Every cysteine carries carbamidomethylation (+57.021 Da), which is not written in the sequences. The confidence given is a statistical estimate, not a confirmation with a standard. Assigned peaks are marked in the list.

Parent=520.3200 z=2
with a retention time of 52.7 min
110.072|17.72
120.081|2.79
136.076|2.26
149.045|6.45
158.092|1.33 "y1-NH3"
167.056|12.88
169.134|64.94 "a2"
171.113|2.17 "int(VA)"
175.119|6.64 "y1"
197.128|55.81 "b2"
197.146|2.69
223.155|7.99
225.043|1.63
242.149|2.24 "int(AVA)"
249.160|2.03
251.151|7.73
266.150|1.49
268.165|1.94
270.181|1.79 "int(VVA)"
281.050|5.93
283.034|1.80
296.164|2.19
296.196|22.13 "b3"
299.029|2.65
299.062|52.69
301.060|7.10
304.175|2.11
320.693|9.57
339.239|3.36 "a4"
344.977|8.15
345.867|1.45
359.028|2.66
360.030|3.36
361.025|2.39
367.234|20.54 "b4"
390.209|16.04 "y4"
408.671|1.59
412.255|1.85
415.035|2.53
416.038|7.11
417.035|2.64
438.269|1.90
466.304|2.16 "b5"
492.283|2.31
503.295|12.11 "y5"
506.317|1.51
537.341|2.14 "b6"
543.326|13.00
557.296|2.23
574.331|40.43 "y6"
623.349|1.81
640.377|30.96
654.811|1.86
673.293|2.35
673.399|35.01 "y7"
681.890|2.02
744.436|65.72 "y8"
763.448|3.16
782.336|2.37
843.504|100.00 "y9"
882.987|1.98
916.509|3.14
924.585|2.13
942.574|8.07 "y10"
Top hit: PVVAVALGASR
Est. probability: 0.90
Could also be: nothing close
Modifications: none; Chemical formula: C46H82N14O13; Calculated mass: 1038.6186 Da; Mass error: +6.6 ppm; Matched intensity: 64%; Protein match: Mucosal addressin cell adhesion molecule 1 (MADCAM1, Q13477)

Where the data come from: Species of origin: Homo sapiens. Note that fragmentation was by HCD.